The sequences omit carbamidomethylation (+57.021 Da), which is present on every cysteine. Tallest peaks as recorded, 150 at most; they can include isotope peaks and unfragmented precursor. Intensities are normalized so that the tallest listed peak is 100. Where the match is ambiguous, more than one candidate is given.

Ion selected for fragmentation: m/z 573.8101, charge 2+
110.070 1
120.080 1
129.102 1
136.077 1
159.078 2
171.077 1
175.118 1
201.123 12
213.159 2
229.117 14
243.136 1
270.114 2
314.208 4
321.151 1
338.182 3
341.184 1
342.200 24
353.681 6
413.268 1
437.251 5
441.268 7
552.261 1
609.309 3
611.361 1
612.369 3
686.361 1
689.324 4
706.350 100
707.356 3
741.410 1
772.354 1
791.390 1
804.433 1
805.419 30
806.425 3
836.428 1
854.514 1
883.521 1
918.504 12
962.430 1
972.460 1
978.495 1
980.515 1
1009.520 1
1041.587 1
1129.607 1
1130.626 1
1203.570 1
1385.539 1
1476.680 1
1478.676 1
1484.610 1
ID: DLIVPGDVYR (confidence 0.99)
Mods: none; Elemental formula: C52H83N13O16; Monoisotopic mass: 1145.6081 Da; Intensity explained: 88%; Bonds covered: 7 of 9; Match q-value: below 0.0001; Stretches of unproven order: D1-L2, G6-D7
Peaks accounted for:
* 136.077 = imm(Y)
* 175.118 = y1
* 201.123 = a2
* 213.159 = internal IV
* 229.117 = b2
* 314.208 = a3
* 321.151 = y2-NH3
* 338.182 = y2
* 342.200 = b3
* 353.681 = y6²⁺
* 437.251 = y3
* 441.268 = b4
* 609.309 = y5
* 689.324 = y6-NH3
* 706.350 = y6
* 707.356 = y6 iso1
* 805.419 = y7
* 806.425 = y7 iso1
* 918.504 = y8

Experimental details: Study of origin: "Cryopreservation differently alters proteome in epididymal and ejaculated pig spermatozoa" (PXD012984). Sample organism: Sus scrofa domesticus. Experimental condition: material: spermatozoa. Cleaved with trypsin. The measurements were made on TripleTOF 5600.